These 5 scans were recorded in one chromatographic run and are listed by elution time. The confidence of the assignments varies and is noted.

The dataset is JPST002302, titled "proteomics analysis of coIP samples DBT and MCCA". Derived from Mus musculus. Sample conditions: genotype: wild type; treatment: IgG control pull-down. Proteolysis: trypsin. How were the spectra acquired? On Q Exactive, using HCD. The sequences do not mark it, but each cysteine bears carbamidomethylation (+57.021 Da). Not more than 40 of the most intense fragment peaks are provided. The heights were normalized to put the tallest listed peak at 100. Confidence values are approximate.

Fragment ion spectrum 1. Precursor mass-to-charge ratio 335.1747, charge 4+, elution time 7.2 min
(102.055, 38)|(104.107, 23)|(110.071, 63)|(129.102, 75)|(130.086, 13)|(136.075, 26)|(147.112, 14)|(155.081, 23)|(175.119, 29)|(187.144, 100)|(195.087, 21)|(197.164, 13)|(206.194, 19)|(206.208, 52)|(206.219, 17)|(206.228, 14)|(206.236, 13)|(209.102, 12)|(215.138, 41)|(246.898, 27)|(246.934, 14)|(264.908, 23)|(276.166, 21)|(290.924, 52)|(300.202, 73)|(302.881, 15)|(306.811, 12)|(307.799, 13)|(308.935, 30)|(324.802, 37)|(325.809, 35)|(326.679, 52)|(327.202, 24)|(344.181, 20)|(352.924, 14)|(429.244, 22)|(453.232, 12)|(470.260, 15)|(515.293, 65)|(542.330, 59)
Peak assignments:
y1 +R: 175.119
y2 +T: 276.166
y5 +GT[Dehydrated]V: 515.293
y6++ +H: 326.679
b2 +TI: 215.138
b3 +E: 344.181
y9-H2O++: 453.232
a2: 187.144
imm(E): 102.055
imm(H): 110.071
Candidate sequences:
1. TIEAEAAHGT[Dehydrated]VTR (favoured, 80%)
2. TIEAEAAHGTVT[Dehydrated]R (outside chance, 5%)
Localization is not certain.

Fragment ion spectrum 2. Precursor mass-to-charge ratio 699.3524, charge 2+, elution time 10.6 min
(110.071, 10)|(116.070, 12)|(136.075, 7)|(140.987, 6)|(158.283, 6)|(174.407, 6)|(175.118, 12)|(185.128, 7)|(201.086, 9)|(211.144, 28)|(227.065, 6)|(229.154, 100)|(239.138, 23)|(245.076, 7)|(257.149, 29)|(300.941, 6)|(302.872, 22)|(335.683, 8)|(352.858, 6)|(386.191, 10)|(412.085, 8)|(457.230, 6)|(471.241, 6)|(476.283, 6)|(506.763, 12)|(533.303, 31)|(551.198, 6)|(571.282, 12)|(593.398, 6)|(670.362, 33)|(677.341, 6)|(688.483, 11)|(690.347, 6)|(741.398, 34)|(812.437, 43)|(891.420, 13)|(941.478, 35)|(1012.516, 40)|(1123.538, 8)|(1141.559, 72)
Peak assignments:
y1 +R: 175.118
y4 +TVT: 476.283
y5 +G: 533.303
y6 +H: 670.362
y6++: 335.683
y7 +A: 741.398
y8 +A: 812.437
y9 +E: 941.478
y9++: 471.241
y10 +A: 1012.516
y10++: 506.763
y11 +E: 1141.559
y11++: 571.282
b2 +[Acetyl]-TI: 257.149
b3 +E: 386.191
b4 +A: 457.230
y11-H2O: 1123.538
b2-H2O: 239.138
a1: 116.070
a2: 229.154
parent-H2O++: 690.347
EA internal: 201.086
imm(H): 110.071
Candidate sequences:
1. [Acetyl]-TIEAEAAHGTVTR (favoured, 65%)

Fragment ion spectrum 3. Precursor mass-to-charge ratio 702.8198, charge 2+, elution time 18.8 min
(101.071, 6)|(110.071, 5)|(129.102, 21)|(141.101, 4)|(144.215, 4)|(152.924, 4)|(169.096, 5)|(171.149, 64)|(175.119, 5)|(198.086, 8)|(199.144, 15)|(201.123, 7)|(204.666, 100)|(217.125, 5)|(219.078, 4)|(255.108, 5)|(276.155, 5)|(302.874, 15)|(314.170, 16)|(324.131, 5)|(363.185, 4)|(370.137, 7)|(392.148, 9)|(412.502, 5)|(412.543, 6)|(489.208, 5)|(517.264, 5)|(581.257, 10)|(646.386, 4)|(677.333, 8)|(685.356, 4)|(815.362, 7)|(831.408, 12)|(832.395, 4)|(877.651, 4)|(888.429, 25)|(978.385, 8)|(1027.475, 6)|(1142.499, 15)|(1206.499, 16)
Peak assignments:
y2 +KE: 276.155
y3 +S: 363.185
y5 +M[Oxidation]A: 581.257
y7 +AY: 815.362
y8 +M[Dioxidation]: 978.385
y10 +DL: 1206.499
b2 +VV: 199.144
b3 +D: 314.170
y5-CH4SO: 517.264
y9-CH4SO: 1027.475
y10-CH4SO: 1142.499
a2: 171.149
DLM[Dioxidation] internal: 392.148
Candidate sequences:
1. VVDLM[Dioxidation]AYM[Oxidation]ASKE (probable, 90%)
Molecular formula: C59H97N13O22S2
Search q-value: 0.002

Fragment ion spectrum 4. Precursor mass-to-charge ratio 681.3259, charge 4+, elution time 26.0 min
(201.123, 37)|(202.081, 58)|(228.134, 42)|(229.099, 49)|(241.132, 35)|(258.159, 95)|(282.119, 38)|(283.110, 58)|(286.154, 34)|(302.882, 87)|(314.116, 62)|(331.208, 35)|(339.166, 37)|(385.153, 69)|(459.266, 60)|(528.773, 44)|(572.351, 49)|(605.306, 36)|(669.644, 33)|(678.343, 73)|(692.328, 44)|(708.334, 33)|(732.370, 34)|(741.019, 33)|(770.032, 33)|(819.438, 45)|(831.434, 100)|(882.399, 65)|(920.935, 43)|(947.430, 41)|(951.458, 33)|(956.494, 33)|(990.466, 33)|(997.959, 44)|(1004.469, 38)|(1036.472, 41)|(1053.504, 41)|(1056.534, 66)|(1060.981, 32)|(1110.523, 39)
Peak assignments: none made
Candidate sequences: unidentified

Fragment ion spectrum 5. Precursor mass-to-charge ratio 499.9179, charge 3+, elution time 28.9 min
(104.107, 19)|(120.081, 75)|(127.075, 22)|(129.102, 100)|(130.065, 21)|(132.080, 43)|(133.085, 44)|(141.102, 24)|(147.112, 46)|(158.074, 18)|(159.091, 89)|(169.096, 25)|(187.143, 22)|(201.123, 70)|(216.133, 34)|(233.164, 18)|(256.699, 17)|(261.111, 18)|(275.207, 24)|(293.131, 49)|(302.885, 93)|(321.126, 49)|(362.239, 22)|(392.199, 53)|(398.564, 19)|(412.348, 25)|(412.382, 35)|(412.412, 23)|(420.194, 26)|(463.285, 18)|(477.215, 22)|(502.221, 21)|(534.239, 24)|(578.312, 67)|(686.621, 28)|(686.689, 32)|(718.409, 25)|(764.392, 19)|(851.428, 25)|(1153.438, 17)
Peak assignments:
y1 +K: 147.112
y2 +K: 275.207
y3 +S: 362.239
y4 +T: 463.285
y5 +D: 578.312
y6 +W: 764.392
y7 +S: 851.428
b2 +[Delta:H(2)C(2)]-M[Oxidation]F: 321.126
b3 +V: 420.194
b4 +G: 477.215
b5 +G: 534.239
y1-H2O: 129.102
a2: 293.131
a3: 392.199
LS internal: 201.123
SK internal: 216.133
imm(F): 120.081
imm(W): 159.091
Candidate sequences:
1. [Delta:H(2)C(2)]-M[Oxidation]FVGGLSWDTSKK (probable, 90%)
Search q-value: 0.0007